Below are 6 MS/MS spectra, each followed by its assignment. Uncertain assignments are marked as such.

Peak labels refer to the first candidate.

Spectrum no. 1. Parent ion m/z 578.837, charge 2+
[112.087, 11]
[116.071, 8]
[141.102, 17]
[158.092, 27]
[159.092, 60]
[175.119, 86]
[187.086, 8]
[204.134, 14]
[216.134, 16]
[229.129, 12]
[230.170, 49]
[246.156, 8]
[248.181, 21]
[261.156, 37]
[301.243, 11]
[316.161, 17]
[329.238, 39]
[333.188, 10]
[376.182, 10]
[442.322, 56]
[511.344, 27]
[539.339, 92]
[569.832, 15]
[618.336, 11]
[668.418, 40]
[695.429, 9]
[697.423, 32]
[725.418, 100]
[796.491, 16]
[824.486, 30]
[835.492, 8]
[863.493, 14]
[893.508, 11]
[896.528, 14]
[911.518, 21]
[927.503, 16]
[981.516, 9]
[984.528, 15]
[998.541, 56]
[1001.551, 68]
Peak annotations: no assignments
Top candidate: unidentified

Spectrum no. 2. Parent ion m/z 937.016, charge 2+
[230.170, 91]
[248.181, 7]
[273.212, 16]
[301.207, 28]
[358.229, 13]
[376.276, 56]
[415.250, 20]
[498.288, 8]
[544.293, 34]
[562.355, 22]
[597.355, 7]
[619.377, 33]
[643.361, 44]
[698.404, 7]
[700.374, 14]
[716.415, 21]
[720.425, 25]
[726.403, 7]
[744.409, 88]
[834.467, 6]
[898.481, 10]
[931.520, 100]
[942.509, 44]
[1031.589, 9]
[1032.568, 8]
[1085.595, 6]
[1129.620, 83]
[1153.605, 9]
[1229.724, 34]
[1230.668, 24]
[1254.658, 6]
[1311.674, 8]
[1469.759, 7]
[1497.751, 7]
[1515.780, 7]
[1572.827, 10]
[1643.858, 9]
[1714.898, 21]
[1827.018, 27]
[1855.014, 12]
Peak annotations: no assignments
Top candidate: no peptide assigned

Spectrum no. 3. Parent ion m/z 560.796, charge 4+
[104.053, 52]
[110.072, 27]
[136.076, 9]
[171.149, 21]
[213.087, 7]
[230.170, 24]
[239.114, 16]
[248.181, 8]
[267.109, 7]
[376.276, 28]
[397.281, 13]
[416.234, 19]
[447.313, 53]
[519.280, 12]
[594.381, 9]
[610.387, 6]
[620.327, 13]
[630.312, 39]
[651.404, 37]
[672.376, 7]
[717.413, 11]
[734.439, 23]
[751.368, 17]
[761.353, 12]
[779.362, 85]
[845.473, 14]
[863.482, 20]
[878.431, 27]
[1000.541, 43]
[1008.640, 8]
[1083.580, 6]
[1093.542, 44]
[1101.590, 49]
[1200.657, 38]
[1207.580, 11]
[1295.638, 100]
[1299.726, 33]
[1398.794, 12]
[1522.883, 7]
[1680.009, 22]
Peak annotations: no assignments
Top candidate: no reliable match

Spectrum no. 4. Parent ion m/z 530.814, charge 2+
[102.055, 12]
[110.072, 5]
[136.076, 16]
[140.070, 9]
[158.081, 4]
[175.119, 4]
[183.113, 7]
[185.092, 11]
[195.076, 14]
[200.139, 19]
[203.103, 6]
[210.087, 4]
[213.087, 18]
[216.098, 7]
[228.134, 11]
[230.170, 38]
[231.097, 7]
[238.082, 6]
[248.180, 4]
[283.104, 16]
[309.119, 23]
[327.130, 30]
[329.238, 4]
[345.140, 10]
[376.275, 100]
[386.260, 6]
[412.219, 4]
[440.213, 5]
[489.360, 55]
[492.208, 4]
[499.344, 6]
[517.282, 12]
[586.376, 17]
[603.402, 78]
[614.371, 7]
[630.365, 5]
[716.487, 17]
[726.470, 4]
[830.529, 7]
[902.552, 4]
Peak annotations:
376.275  y1
603.402  y3
716.487  y4
345.140  b3
586.376  y3-NH3
327.130  b3-H2O
440.213  b4-H2O
102.055  a1
216.098  a2
200.139  int(QV-CO)
228.134  int(QV)
230.170  intact tag
Top candidate: [Acetyl]-SNTLQVK[TMT6plex] - 0.25; else [Acetyl]-STNLQVK[TMT6plex] - 0.05
These differ by one swap of neighbours.

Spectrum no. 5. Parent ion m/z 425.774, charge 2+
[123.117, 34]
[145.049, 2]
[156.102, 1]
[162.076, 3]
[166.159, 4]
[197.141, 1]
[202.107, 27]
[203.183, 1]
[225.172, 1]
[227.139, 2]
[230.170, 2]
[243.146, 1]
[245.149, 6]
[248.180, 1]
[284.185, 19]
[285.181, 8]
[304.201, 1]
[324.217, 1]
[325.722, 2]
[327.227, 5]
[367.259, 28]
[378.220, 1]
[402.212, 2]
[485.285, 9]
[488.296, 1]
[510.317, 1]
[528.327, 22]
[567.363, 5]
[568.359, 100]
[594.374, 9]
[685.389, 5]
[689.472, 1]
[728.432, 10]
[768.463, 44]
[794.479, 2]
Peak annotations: no assignments
Top candidate: none found

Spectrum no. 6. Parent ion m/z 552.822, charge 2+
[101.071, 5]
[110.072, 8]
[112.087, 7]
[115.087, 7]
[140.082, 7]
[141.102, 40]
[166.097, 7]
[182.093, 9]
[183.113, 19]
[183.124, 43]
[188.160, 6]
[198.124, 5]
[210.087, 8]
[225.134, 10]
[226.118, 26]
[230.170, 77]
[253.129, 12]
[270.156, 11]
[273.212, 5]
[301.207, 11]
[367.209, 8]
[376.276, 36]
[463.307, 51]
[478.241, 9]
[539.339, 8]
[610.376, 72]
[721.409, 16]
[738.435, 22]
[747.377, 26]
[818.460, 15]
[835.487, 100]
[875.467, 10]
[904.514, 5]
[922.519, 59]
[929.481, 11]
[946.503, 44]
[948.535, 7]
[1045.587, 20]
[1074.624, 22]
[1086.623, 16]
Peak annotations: no assignments
Top candidate: none found

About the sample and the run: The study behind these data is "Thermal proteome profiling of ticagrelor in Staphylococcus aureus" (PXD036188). The sample was taken from Staphylococcus aureus. Two-dimensional thermal proteome profiling (temperature and ticagrelor concentration) was used to find proteins whose stability or abundance changes when Staphylococcus aureus lysate or live cells are exposed to the antiplatelet drug ticagrelor. This was part of a study of drug combinations in Gram-positive bacteria, where ticagrelor synergised with cationic antibiotics. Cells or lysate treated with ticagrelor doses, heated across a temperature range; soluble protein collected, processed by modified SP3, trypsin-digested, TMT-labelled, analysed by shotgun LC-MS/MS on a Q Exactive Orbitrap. The proteins had been digested by trypsin. Spectra from Q Exactive.